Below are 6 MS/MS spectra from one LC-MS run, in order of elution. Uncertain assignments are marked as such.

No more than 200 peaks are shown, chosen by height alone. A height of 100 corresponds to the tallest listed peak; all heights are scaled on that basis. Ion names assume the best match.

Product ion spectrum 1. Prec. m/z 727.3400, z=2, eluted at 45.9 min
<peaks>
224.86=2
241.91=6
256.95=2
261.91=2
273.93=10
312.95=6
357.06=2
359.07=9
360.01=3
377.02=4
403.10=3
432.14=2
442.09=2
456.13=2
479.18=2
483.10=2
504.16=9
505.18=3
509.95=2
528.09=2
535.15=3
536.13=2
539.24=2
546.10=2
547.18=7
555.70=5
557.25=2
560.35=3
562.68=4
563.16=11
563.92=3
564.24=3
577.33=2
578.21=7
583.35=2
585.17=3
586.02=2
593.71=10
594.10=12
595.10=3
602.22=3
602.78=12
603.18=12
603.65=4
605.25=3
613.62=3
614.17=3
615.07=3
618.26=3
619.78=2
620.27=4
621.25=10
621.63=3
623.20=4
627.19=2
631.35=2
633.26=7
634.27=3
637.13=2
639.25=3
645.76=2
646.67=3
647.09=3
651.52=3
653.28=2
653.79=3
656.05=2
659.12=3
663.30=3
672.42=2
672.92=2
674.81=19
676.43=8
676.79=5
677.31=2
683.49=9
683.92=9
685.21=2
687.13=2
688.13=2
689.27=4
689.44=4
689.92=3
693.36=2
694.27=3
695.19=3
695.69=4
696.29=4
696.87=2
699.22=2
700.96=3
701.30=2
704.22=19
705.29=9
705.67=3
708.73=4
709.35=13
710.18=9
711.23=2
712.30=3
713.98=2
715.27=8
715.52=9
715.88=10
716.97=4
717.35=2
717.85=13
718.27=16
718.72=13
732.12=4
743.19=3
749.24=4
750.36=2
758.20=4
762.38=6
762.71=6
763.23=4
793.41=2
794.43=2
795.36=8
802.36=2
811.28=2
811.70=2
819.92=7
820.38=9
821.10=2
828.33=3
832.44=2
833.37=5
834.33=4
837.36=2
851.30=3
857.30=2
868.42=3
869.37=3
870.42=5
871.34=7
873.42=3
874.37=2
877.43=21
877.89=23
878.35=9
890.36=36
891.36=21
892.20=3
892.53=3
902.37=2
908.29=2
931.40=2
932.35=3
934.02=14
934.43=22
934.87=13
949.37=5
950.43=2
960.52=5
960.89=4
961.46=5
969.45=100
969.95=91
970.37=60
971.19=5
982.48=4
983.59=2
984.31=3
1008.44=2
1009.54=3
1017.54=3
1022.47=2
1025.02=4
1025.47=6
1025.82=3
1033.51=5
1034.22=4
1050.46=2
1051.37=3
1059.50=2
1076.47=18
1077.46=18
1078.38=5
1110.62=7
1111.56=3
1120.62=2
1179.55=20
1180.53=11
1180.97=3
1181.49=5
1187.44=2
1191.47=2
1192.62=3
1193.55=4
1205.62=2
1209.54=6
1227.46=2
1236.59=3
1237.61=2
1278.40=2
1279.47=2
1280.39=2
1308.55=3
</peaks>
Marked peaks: 890.36 y8; 891.36 y8 13C; 1179.55 b10; 704.22 y6; 1076.47 y9; 717.85 precursor-H2O++; 603.18 b5-NH3; 602.78 y10++; 563.16 b4; 1180.53 b10 13C; 593.71 y10-H2O++; 820.38 b7; 359.07 b3-H2O; 504.16 y4; 705.29 y6 13C; 633.26 y5; 949.37 b8; 833.37 y7; 749.24 b6; 620.27 b5; 505.18 y4 13C; 403.10 y3; 602.22 b5-H2O; 634.27 y5 13C; 932.35 b8-NH3; 950.43 b8 13C; 750.36 b6 13C
Likeliest peptide: FTQWGEAETEVR as its M+1 isotope, almost certain
Modifications: none

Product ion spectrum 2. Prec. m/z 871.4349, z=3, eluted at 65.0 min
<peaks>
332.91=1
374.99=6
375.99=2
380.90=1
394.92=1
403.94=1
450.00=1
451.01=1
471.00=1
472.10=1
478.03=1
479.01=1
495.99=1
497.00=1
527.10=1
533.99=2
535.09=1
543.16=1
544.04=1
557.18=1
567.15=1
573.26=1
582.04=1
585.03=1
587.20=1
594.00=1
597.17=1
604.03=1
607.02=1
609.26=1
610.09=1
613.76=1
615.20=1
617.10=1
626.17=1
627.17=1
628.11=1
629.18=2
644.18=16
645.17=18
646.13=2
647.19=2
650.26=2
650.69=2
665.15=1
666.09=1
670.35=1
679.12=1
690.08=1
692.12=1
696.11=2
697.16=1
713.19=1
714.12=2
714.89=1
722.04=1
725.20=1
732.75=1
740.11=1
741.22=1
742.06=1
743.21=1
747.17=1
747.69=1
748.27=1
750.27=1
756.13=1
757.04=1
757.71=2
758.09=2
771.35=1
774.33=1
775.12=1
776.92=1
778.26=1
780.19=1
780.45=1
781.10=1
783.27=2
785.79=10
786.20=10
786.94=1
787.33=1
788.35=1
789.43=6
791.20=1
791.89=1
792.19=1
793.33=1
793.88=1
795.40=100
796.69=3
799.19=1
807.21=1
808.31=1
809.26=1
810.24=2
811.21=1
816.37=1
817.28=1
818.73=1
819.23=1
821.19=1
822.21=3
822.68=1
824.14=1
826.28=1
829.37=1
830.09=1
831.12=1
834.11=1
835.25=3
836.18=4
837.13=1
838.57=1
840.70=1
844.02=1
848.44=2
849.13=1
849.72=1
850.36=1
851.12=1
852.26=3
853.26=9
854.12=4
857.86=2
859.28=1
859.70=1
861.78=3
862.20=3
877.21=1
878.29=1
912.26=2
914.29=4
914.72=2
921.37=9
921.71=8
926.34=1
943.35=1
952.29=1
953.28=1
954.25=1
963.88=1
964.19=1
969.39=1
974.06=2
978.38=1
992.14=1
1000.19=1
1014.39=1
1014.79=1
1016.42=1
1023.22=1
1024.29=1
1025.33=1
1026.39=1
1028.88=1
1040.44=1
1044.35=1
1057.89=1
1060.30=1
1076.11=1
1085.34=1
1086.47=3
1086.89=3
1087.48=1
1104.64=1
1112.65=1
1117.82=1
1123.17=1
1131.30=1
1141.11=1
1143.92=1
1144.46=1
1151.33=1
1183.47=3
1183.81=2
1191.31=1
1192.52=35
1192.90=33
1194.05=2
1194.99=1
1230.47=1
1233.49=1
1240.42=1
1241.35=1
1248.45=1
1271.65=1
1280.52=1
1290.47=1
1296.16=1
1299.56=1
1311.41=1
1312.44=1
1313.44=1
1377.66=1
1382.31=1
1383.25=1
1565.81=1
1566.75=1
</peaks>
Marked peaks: 795.40 y24+++; 1192.52 y24++; 785.79 y15-NH3++ or b8; 789.43 y7; 914.29 y18++; 822.21 y16++; 1086.89 y22++; 650.26 y12++; 1183.81 y24-H2O++
Likeliest peptide: VEPDGSTVIAGSAEPN(+0.98)GKLEVLDGEK, more likely than not

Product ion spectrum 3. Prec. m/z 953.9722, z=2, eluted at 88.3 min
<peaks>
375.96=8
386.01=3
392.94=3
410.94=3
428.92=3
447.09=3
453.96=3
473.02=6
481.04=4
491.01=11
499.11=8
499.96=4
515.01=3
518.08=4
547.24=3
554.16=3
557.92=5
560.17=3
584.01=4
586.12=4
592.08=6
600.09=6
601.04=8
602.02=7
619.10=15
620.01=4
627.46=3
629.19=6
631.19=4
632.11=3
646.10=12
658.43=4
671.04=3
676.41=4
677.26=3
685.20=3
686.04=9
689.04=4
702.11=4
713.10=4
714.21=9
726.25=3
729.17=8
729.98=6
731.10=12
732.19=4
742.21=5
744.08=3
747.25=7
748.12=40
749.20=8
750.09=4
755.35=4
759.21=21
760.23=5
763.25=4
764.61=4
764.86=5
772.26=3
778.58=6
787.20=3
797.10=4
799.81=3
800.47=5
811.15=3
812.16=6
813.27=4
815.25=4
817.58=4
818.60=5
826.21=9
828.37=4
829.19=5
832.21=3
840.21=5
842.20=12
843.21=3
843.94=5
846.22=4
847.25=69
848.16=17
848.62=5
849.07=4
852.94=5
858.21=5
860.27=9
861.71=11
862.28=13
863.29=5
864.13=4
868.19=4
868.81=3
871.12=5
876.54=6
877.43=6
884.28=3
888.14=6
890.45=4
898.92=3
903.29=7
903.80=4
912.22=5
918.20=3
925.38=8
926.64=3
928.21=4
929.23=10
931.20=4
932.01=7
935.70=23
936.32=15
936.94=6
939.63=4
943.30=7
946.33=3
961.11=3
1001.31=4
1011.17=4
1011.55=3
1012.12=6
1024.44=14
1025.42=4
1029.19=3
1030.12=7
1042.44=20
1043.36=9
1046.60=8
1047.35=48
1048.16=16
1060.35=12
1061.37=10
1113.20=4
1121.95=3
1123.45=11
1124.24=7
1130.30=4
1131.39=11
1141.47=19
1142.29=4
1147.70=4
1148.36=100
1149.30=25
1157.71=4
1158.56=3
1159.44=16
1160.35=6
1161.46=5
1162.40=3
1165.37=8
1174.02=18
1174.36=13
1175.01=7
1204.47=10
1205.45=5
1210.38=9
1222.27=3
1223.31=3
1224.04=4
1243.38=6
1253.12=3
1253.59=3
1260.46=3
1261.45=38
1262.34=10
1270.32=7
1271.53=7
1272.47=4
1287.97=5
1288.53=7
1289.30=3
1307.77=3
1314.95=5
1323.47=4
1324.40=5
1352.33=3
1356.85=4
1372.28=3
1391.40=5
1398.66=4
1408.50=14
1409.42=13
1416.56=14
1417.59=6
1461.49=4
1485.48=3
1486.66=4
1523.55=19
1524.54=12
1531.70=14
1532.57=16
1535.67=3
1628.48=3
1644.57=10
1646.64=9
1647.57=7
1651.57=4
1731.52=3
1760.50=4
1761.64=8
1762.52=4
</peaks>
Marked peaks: 1148.36 y10; 847.25 y7; 1047.35 y9; 748.12 y6; 1261.45 y11; 1149.30 y10 13C; 759.21 b7; 1042.44 b10-H2O; 1523.55 y13; 1141.47 b11-H2O; 848.16 y7 13C; 1532.57 b14 13C; 1159.44 b11; 1048.16 y9 13C; 619.10 y5; 1531.70 b14; 1408.50 y12; 1416.56 b13; 1409.42 y12 13C; 862.28 y15++; 842.20 b8-H2O; 1524.54 y13 13C; 1060.35 b10; 731.10 y6-NH3; 646.10 b6; 491.01 y4; 1131.39 y10-NH3; 1262.34 y11 13C; 929.23 y8-NH3; 1061.37 b10 13C; 826.21 y14++; 1646.64 b15; 860.27 b8; 601.04 y5-H2O; 749.20 y6 13C; 375.96 y3; 499.11 b5; 1288.53 b12; 943.30 b9-H2O; 1647.57 b15 13C; 1417.59 b13 13C; 1160.35 b11 13C; 473.02 y4-H2O; 629.19 b6-NH3; 760.23 b7 13C; 742.21 b7-NH3; 829.19 y7-H2O; 481.04 b5-H2O; 1142.29 b11-H2O 13C; 620.01 y5 13C; 732.19 y6-NH3 13C; 1398.66 b13-H2O; 946.33 y8
Likeliest peptide: LAAQDFLTTVVEQDN(+0.98)NK, about even or LAAQDFLTTVVEQDNN(+0.98)K, about even
The fragments leave the site open.

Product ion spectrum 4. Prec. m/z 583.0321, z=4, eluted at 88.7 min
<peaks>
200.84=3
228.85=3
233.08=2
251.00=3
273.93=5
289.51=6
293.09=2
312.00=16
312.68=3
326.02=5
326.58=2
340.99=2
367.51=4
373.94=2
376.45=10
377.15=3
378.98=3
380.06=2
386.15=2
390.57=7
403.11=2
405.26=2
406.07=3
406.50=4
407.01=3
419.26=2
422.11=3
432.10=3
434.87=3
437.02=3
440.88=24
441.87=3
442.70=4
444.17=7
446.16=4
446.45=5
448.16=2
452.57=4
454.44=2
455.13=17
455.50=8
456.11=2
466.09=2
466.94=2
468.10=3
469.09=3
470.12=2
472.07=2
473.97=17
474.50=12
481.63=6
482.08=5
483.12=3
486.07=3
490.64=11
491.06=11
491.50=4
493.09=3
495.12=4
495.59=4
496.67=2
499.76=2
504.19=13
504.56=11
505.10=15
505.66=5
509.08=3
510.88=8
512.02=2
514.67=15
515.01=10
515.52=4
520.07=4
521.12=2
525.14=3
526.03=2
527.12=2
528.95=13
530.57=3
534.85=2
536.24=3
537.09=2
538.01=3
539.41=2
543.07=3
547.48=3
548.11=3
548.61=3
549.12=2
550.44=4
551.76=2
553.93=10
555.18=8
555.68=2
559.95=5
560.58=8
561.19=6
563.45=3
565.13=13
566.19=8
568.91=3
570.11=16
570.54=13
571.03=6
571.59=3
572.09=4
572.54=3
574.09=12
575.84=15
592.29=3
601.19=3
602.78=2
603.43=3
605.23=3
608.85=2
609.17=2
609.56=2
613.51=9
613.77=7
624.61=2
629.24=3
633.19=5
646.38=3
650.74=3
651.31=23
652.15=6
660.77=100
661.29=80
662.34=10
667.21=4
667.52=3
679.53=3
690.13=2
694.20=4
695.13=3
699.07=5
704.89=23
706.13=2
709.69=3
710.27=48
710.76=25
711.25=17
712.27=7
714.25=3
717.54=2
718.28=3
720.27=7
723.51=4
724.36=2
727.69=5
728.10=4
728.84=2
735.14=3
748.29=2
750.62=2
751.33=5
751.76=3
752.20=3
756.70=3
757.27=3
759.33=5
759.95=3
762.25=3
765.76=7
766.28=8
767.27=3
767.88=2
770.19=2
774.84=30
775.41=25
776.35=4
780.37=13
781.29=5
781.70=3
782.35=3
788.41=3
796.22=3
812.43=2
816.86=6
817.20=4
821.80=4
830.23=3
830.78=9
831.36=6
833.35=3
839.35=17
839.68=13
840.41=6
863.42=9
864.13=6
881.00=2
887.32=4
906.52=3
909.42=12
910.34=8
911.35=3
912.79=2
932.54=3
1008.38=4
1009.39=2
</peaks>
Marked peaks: 660.77 y10++; 710.27 y11++; 774.84 y12++; 651.31 b5; 473.97 y11+++; 455.13 b7++; 839.35 y13++; 780.37 b6; 504.19 b4; 909.42 b7; 515.01 y8++; 910.34 b7 13C; 652.15 b5 13C; 781.29 b6 13C; 812.43 y6
Likeliest peptide: FKDIFEEVYESEFKDQFK as its M+1 isotope, almost certain
Modifications: none

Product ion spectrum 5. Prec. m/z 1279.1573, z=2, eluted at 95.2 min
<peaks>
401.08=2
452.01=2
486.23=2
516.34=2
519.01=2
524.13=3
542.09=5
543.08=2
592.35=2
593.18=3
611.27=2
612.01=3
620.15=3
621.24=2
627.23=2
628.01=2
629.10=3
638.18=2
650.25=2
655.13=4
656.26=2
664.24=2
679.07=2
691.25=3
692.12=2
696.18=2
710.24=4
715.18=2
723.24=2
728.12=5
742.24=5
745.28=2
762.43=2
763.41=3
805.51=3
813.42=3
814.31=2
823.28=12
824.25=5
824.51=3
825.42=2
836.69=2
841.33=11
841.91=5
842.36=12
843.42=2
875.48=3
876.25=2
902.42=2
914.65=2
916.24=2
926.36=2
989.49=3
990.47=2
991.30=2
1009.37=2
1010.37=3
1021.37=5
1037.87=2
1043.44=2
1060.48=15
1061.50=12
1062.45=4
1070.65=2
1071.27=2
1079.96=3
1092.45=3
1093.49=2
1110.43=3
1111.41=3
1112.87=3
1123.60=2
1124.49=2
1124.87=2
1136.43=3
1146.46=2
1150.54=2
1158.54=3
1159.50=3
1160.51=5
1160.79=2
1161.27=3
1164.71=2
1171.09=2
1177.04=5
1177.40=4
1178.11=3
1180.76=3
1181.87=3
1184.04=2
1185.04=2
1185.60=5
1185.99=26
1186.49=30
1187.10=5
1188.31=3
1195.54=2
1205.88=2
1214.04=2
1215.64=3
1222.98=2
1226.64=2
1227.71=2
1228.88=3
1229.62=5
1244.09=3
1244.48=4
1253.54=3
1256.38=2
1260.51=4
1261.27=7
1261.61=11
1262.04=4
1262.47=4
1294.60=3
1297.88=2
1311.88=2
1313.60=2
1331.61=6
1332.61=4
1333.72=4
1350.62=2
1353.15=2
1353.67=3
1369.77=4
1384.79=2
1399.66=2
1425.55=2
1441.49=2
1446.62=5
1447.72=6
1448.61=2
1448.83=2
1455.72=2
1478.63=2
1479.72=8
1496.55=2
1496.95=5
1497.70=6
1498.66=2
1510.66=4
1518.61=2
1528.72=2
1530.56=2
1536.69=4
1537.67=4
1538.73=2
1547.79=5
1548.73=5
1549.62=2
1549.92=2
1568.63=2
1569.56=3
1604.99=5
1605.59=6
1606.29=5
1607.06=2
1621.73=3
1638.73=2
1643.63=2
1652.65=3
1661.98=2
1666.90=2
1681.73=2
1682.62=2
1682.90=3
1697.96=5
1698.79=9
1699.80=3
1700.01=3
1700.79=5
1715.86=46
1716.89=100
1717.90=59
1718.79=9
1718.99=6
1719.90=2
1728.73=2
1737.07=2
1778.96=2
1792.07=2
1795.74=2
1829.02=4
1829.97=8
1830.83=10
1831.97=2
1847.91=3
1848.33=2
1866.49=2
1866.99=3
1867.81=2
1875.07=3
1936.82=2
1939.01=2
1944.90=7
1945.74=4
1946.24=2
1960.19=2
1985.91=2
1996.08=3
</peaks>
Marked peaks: 1715.86 y18; 1185.99 y24++; 1060.48 y11; 1061.50 y11 13C; 823.28 b8-H2O; 841.33 b8; 1698.79 y18-NH3; 1331.61 y14; 1547.79 y16; 1548.73 y16 13C; 742.24 b7; 1446.62 y15; 824.25 b8-H2O 13C; 1332.61 y14 13C; 989.49 y10; 1110.43 b11; 1092.45 b11-H2O; 813.42 a8; 875.48 y9; 1159.50 y12; 1847.91 b19-H2O; 1699.80 y18-NH3 13C; 691.25 y7; 990.47 y10 13C; 1009.37 b10; 1936.82 b20; 1478.63 b15-H2O; 486.23 a5; 762.43 y8; 1043.44 y11-NH3; 627.23 b6; 1093.49 b11-H2O 13C; 1682.62 b17 13C; 1681.73 b17
Likeliest peptide: VSPETLDVPATDTAVANLAATGDSLK as its M+1 isotope, highly likely
Modifications: none
From protein: HAMP domain-containing protein (GR257_37520, A0A7K3VTF3)
Position in protein: 248-273

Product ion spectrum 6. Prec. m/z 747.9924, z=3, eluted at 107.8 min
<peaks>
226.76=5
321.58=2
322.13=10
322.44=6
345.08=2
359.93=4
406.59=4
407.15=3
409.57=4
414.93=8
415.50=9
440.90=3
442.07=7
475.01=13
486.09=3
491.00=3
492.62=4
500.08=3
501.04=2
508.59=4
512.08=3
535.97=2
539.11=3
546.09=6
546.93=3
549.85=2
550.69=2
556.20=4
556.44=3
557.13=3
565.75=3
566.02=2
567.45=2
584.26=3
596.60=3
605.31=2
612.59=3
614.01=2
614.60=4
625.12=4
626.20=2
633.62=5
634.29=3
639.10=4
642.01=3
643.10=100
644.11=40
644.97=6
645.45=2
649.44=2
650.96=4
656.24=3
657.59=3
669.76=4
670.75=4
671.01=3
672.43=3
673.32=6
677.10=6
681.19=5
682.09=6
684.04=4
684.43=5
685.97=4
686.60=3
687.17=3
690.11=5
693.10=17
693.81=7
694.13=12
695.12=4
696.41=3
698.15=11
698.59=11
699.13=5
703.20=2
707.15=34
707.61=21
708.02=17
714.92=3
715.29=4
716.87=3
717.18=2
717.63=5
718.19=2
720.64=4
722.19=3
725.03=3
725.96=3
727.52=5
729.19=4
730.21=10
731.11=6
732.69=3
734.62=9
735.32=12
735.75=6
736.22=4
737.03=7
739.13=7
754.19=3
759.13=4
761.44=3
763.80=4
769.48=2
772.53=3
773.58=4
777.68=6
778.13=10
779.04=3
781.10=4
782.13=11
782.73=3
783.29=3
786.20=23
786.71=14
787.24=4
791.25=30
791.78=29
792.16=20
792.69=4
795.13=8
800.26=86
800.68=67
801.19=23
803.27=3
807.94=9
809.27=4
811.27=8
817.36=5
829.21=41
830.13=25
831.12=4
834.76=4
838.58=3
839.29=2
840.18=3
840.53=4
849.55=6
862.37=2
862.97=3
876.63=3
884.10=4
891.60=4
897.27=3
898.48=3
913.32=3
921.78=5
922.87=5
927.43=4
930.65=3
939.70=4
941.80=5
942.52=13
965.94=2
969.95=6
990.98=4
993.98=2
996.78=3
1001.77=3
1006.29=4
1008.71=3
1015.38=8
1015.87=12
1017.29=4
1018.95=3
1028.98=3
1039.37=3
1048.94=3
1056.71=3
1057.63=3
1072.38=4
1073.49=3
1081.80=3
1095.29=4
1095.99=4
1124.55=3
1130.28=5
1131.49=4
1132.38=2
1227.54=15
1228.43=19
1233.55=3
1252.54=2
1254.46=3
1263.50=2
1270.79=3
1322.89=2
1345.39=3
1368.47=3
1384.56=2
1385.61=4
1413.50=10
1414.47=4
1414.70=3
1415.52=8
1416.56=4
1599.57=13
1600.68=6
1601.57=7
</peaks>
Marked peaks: 643.10 y6; 800.26 b13++; 829.21 y7; 644.11 y6 13C; 707.15 b12++; 791.25 b13-H2O++; 830.13 y7 13C; 1227.54 b11; 1599.57 b13; 475.01 y4; 1015.87 b17++; 782.13 b7; 698.15 b12-H2O++; 1413.50 b12; 322.13 y6++; 414.93 y7++; 546.09 y5; 1600.68 b13 13C; 681.19 b6; 1130.28 y9; 1414.47 b12 13C; 897.27 b8; 546.93 y5 13C; 1345.39 y11
Likeliest peptide: DLHALMTDSQDWWPADFGH, almost certain
Modifications: none
Cleavage: one end was not made by the enzyme

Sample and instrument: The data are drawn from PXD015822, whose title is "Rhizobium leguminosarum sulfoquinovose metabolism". Taxon: Rhizobium cf. leguminosarum. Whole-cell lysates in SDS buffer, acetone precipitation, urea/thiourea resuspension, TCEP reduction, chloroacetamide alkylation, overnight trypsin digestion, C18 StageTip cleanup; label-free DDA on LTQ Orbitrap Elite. Sample details: material: whole cell lysate; treatment: sulfoquinovose. The protease used was trypsin. Measured on LTQ Orbitrap Elite (CID). Expect fragment mass errors of up to 0.5 m/z.